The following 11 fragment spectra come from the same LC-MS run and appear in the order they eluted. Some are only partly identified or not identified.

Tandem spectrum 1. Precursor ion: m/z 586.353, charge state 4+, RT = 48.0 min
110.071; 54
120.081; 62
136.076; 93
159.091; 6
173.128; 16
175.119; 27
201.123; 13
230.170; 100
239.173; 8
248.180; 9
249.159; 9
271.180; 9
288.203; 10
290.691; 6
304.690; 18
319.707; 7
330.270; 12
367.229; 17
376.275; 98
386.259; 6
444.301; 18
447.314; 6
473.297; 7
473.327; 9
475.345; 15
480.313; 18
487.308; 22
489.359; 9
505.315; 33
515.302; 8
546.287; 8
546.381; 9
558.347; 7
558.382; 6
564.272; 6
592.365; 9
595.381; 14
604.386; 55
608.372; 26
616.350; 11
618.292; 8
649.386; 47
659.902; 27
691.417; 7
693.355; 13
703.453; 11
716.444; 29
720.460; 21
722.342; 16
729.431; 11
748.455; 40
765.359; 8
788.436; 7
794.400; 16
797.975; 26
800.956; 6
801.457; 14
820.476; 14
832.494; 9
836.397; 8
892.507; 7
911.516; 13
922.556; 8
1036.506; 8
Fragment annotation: immonium F = 120.081, immonium Y = 136.076, whole tag = 230.170, a1 = 330.270, y1 = 376.275, y2-18 = 487.308, y2 = 505.315, b3 = 592.365, y6^2+ = 595.381, y3 = 604.386, EK(tmt)E internal = 616.350, b4 = 649.386, y7^2+ = 659.902, y4 = 703.453, y8^2+ = 716.444, a5 = 720.460, LEK(tmt)E internal = 729.431, b5 = 748.455, y9^2+ = 797.975, b10^2+ = 820.476, y5 = 832.494, b6 = 911.516
Candidate: K(tmt)FSGVYLEK(tmt)EVVEK(tmt) (confident, 98%)

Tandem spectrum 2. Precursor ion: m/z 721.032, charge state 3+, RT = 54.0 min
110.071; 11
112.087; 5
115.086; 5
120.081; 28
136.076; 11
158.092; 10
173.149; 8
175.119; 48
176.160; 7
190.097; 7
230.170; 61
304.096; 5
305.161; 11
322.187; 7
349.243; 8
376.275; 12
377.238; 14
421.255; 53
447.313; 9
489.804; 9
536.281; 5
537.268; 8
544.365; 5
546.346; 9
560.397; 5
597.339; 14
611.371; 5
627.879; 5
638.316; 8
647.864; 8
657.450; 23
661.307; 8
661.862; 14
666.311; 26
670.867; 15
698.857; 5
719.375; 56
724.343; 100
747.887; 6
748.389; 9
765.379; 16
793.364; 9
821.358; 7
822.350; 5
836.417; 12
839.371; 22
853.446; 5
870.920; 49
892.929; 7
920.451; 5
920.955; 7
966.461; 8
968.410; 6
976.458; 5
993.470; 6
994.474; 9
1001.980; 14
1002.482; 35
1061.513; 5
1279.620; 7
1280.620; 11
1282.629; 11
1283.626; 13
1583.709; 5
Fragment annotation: immonium R-17 = 112.087, immonium F = 120.081, y1-17 = 158.092, y1 = 175.119, whole tag = 230.170, N(deam)GM internal = 304.096, y2-17 = 305.161, y2 = 322.187, a1 = 349.243, b1 = 377.238, y3 = 421.255, y4 = 536.281, b2 = 537.268, b6^2+ = 597.339, a3 = 638.316, b7^2+ = 661.862, b3 = 666.311, y10^2+ = 698.857, b8^2+ = 719.375, y6 = 724.343, b9^2+ = 747.887, y11^2+ = 748.389, b4 = 765.379, y7-18 = 821.358, y7-17 = 822.350, b5 = 836.417, y7 = 839.371, b11^2+ = 870.920, y13^2+ = 892.929, b12^2+ = 920.451, b12^2+ M+1 = 920.955, y8 = 968.410
Candidate: (tmt)-FC(cam)EVAK(tmt)EN(deam)GMDVFR (confident, 99%)

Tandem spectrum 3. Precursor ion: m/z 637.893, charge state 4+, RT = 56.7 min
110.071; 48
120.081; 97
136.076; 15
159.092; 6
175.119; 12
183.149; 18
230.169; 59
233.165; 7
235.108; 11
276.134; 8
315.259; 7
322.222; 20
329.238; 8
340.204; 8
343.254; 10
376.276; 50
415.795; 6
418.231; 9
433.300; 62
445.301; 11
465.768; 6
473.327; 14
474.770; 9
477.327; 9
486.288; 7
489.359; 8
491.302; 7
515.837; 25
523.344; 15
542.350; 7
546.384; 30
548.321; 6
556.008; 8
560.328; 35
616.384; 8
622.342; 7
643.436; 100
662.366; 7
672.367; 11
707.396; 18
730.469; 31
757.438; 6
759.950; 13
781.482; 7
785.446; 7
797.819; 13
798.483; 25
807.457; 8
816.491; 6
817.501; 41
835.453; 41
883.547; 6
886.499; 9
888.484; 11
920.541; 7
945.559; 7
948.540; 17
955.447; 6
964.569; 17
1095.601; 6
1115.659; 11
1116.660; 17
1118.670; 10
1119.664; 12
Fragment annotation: immonium Y = 136.076, whole tag = 230.169, a1 = 315.259, b1 = 343.254, y1 = 376.276, y3^2+ = 415.795, y2 = 473.327, y5^2+ = 515.837, b3 = 542.350, y8^3+ = 556.008, b9^2+ = 759.950, b6 = 883.547
Candidate: (tmt)-IQALLDK(tmt)YN(deam)AEK(tmt)PK(tmt) (likely, 70%); or another sequence or form (unlikely, 30%)

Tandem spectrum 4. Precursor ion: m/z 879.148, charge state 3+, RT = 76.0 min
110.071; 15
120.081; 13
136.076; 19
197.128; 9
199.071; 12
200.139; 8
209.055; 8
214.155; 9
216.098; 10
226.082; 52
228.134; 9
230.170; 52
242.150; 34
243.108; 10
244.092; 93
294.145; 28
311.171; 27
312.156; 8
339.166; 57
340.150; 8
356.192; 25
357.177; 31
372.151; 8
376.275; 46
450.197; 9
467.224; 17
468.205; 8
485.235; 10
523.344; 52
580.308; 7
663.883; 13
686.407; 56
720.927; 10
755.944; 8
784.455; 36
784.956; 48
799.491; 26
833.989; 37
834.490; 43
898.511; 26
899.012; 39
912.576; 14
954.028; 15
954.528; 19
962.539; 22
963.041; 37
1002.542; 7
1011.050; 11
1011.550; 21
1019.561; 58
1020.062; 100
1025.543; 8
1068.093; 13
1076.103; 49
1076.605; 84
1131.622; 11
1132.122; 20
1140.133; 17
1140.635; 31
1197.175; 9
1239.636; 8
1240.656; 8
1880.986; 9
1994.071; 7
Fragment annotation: immonium F = 120.081, immonium Y = 136.076, NL-28 internal = 200.139, LQ-28 internal = 214.155, a2 = 216.098, b2-18 = 226.082, NL internal = 228.134, whole tag = 230.170, LQ internal = 242.150, NQ internal = 243.108, b2 = 244.092, b3-18 = 339.166, b3-17 = 340.150, NLQ internal = 356.192, b3 = 357.177, NQE internal = 372.151, y1 = 376.275, b4-18 = 467.224, b4-17 = 468.205, b4 = 485.235, y2 = 523.344, b5-18 = 580.308, y8^2+ = 663.883, y3 = 686.407, y10^2+ = 755.944, y11^2+ = 784.455, y11^2+ M+1 = 784.956, y4 = 799.491, y12^2+ = 833.989, y12^2+ M+1 = 834.490, y13^2+ = 898.511, y13^2+ M+1 = 899.012, y5 = 912.576, y14-17^2+ = 954.028, y14-17^2+ M+1 = 954.528, y14^2+ = 962.539, y14^2+ M+1 = 963.041, y15-17^2+ = 1011.050, y15-17^2+ M+1 = 1011.550, y15^2+ = 1019.561, y15^2+ M+1 = 1020.062, y16^2+ = 1076.103, y16^2+ M+1 = 1076.605, y17-17^2+ = 1131.622, y17-17^2+ M+1 = 1132.122, y17^2+ = 1140.133, y17^2+ M+1 = 1140.635
Candidate: ENLQLNQEVGAIREELLYFK(tmt) (confident, 99%)

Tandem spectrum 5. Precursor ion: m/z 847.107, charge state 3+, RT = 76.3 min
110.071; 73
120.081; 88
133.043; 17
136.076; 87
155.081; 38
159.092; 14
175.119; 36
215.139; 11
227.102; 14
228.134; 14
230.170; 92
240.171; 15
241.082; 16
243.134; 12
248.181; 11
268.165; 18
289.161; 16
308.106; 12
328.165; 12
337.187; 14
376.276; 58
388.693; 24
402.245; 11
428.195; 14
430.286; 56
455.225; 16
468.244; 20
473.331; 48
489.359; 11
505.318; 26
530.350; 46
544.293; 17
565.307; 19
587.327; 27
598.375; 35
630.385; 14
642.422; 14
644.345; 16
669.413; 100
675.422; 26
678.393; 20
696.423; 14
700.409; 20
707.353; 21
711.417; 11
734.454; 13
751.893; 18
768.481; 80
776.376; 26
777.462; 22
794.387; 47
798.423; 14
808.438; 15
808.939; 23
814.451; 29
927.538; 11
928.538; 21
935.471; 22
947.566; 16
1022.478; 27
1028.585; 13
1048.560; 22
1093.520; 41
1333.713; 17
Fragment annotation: immonium Y = 136.076, y1 = 175.119, AGV internal = 228.134, whole tag = 230.170, y4 = 402.245, b3 = 544.293, y5 = 565.307, y6 = 678.393, b4 = 707.353, b5-18 = 776.376, y7 = 777.462, b5 = 794.387, y9 = 947.566, b7 = 1022.478, b8 = 1093.520, y12 = 1333.713
Candidate: (tmt)-Q(deam)GQYSPMAIEEQVAVIYAGVR (probable, 90%); or (tmt)-QGQ(deam)YSPMAIEEQVAVIYAGVR (unlikely, 10%)
The fragments leave the site open.

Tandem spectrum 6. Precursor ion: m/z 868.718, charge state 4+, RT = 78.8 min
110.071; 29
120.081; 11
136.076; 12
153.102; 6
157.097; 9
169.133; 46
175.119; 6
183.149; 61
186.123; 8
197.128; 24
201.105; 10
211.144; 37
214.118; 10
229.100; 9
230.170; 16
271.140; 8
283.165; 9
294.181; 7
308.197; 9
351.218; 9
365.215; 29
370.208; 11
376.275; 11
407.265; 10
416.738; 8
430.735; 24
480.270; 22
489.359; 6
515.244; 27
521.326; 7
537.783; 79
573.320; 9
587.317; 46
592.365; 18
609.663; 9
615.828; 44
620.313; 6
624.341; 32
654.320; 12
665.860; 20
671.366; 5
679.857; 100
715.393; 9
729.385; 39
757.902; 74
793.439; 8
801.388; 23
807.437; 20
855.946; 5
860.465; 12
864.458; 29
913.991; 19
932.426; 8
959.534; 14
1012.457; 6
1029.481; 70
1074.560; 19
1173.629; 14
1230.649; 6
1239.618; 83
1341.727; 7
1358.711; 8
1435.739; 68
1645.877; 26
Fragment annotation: immonium H = 110.071, immonium F = 120.081, immonium Y = 136.076, VG internal = 157.097, VP-28 internal = 169.133, y1 = 175.119, PI-28 internal = 183.149, VN-28 internal = 186.123, VP internal = 197.128, PM-28 internal = 201.105, PI internal = 211.144, VN internal = 214.118, PM internal = 229.100, whole tag = 230.170, GVN internal = 271.140, PVP internal = 294.181, PIP internal = 308.197, b4^2+ = 365.215, VGVN internal = 370.208, VPIP internal = 407.265, b5^2+ = 430.735, b6^2+ = 480.270, y9^2+ = 515.244, b2 = 521.326, b7^2+ = 537.783, b8^2+ = 587.317, b3 = 592.365, b15^3+ = 609.663, b9^2+ = 615.828, y11^2+ = 620.313, y6 = 654.320, b10^2+ = 679.857, b11^2+ = 729.385, b12^2+ = 757.902, y7 = 801.388, b13^2+ = 807.437, b14-17^2+ = 855.946, b5 = 860.465, b14^2+ = 864.458, b15^2+ = 913.991, y8 = 932.426, b6 = 959.534, y9-17 = 1012.457, y9 = 1029.481, b7 = 1074.560, b8 = 1173.629, b9 = 1230.649, y11 = 1239.618, b10 = 1358.711, y13 = 1435.739, y15 = 1645.877
Candidate: K(tmt)YAHMVDVGQVGVNVPIPVPLPMFSFTGSR (possible, 60%); or (tmt)-KYAHMVDVGQVGVNVPIPVPLPMFSFTGSR (possible, 40%)
The fragments leave the site open.

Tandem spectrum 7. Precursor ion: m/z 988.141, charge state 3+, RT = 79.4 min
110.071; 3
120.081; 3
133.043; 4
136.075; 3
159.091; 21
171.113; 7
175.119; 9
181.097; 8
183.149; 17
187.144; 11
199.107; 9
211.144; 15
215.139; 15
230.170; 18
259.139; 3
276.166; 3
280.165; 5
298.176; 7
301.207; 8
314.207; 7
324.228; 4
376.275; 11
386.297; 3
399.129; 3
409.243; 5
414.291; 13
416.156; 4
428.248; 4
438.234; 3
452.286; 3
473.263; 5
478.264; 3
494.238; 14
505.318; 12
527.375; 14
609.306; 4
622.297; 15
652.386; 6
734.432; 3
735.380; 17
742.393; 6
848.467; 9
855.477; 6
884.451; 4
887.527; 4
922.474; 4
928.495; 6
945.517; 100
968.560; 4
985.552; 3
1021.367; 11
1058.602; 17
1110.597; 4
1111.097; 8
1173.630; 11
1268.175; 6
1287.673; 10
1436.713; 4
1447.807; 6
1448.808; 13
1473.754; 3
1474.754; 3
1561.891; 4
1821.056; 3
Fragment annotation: immonium C(cam) = 133.043, immonium W = 159.091, GL internal = 171.113, y1 = 175.119, PT-18 internal = 181.097, LP-28 internal = 183.149, PT internal = 199.107, LP internal = 211.144, y2-17 = 259.139, y2 = 276.166, PLS-18 internal = 280.165, PLS internal = 298.176, LPL internal = 324.228, LPTP internal = 409.243, WND internal = 416.156, b5-18 = 438.234, PLLQ internal = 452.286, y8^2+ = 473.263, y4 = 494.238, y5 = 622.297, y6 = 735.380, y7 = 848.467, b9 = 884.451, y8-17 = 928.495, y8 = 945.517, y9 = 1058.602, y10 = 1173.630, y11 = 1287.673, y12 = 1473.754, y12 M+1 = 1474.754
Candidate: SGLPTPLSMPSSSSC(cam)WNDLPLLQSMTR (probable, 90%)

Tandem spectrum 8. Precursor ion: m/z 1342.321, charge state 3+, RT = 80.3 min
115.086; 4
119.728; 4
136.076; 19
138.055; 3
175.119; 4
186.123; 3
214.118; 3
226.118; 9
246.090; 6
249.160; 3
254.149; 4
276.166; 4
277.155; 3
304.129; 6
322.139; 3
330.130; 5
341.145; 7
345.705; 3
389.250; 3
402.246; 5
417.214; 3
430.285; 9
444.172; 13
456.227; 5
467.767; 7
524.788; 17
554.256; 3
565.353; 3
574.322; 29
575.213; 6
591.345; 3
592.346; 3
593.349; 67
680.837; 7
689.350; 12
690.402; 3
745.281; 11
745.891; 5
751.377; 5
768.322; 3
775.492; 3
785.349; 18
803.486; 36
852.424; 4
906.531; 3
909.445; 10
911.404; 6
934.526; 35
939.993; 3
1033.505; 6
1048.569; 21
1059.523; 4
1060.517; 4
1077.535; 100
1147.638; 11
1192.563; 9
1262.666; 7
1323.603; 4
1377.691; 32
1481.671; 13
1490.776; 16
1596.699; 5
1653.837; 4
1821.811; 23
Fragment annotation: immonium Y = 136.076, y1 = 175.119, y3-18^2+ = 186.123, NV internal = 214.118, PAG internal = 226.118, MN internal = 246.090, LY-28 internal = 249.160, y2 = 276.166, LY internal = 277.155, YGT-18 internal = 304.129, YGT internal = 322.139, VDD internal = 330.130, DPAG internal = 341.145, y3 = 389.250, b2 = 430.285, NVDD internal = 444.172, PLMN internal = 456.227, a3 = 565.353, y5-17 = 574.322, y5 = 591.345, y5 M+1 = 592.346, b3 = 593.349, b4 = 690.402, y6 = 751.377, a5 = 775.492, b5 = 803.486, y7 = 852.424, a6 = 906.531, y8 = 909.445, b6 = 934.526, b7 = 1048.569, y10-18 = 1059.523, y10-17 = 1060.517, y10 = 1077.535, b8 = 1147.638, y11 = 1192.563, b9 = 1262.666, y12 = 1323.603, b10 = 1377.691, y14 = 1481.671, b11 = 1490.776, y15 = 1596.699, b12 = 1653.837
Candidate: (tmt)-SLYPLMNVDDLYGTLYVP(ox)QDGTMDPAGTC(cam)TTLTR via the M+1 peak (probable, 90%)

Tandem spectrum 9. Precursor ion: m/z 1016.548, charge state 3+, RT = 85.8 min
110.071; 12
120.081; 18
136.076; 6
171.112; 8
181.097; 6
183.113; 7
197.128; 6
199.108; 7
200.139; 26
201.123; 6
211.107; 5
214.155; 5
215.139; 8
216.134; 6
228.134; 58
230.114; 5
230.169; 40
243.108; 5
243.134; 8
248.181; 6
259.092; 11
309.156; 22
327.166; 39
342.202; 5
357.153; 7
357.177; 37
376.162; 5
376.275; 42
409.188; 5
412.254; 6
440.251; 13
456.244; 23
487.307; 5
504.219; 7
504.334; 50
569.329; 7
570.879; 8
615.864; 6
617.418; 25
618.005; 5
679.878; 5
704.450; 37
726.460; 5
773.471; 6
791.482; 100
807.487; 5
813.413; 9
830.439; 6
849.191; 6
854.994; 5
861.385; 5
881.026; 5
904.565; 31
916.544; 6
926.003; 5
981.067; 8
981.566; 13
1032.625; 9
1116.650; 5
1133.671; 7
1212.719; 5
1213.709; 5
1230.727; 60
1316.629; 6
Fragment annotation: immonium F = 120.081, PT-28 internal = 171.112, PT-18 internal = 181.097, IS-18 internal = 183.113, PT internal = 199.108, a2 = 200.139, IS internal = 201.123, b2-17 = 211.107, LE-28 internal = 215.139, b2 = 228.134, TQ internal = 230.114, whole tag = 230.169, NQ internal = 243.108, LE internal = 243.134, EE internal = 259.092, PTQ-18 internal = 309.156, PTQ internal = 327.166, LEV internal = 342.202, NNQ internal = 357.153, b3 = 357.177, FNN internal = 376.162, y1 = 376.275, NFF internal = 409.188, LPTQ internal = 440.251, b4 = 456.244, y2-17 = 487.307, FNNQ internal = 504.219, y2 = 504.334, b5 = 569.329, y9^2+ = 615.864, y3 = 617.418, y4 = 704.450, y5-18 = 773.471, y5 = 791.482, b7-17 = 813.413, b7 = 830.439, y6 = 904.565, y7 = 1032.625, y8-17 = 1116.650, y8 = 1133.671, y9-18 = 1212.719, y9 = 1230.727, b11-17 = 1316.629
Candidate: NLEVLNFFNNQIEELPTQISSLQK(tmt) (confident, 99%)

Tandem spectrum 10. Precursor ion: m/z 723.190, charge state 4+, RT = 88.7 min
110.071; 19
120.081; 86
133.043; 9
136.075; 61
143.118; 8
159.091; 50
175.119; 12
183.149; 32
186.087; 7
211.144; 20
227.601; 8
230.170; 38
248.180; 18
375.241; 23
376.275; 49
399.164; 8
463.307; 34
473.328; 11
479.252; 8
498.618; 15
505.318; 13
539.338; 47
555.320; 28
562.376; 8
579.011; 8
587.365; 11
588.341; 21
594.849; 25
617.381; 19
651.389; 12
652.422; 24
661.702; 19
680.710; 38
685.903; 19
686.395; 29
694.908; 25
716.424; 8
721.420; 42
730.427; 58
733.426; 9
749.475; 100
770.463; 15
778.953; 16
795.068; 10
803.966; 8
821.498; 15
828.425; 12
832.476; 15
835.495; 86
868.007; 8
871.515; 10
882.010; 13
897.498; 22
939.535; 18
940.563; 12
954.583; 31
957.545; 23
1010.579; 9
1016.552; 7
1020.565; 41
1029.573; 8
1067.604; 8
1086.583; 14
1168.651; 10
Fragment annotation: immonium H = 110.071, immonium Y = 136.075, PL-28 internal = 183.149, PL internal = 211.144, whole tag = 230.170, y4^2+ = 375.241, y1 = 376.275, y2 = 539.338, b9^2+ = 594.849, b10^2+ = 651.389, y3 = 652.422, b11-18^2+ = 685.903, b11-17^2+ = 686.395, b11^2+ = 694.908, b12-18^2+ = 721.420, b12^2+ = 730.427, y4 = 749.475, b5 = 770.463, b13^2+ = 778.953, b14^2+ = 835.495, b16^2+ = 940.563, b7 = 954.583
Candidate: (tmt)-ANLLEIAPHLSAPLPIM(ox)LPLYK(tmt) via the M+1 peak (probable, 90%)

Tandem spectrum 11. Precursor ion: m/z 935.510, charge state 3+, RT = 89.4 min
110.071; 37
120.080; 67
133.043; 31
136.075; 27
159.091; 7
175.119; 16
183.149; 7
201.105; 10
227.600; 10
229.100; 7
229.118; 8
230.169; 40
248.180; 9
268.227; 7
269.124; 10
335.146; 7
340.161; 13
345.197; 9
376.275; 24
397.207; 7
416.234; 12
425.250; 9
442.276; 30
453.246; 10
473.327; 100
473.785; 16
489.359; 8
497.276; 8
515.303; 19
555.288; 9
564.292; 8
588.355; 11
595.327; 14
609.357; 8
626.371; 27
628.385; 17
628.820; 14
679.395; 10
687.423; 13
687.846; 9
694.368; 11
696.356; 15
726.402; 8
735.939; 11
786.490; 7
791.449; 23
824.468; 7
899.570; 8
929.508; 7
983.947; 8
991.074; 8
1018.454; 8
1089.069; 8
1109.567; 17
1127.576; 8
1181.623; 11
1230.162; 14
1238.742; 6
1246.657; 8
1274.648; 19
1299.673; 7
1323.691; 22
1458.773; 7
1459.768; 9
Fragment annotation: immonium F = 120.080, immonium Y = 136.075, y1 = 175.119, whole tag = 230.169, b1 = 345.197, EPGL internal = 397.207, b2 = 416.234, y4-17 = 425.250, y4 = 442.276, b3 = 515.303, b4 = 628.385, b5 = 791.449, b18^2+ = 1181.623
Candidate: (tmt)-DAVIYPILVEFTREVEEEPGLR via the M+1 peak (probable, 90%)

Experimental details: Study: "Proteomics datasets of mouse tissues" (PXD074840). Species sampled: Mus musculus. Tissue-resolved proteome and N-glycoproteome atlas of adult male and female C57BL/6N mice across many tissues. Each tissue was analysed as a TMT 11-plex set of five males and five females plus a pooled reference. Conditions of this sample: strain: C57BL/6N; sex: male and female mixed in TMT set. The protein sample was treated with trypsin for digestion. The spectra come from Orbitrap Exploris 240, and fragmentation was by HCD.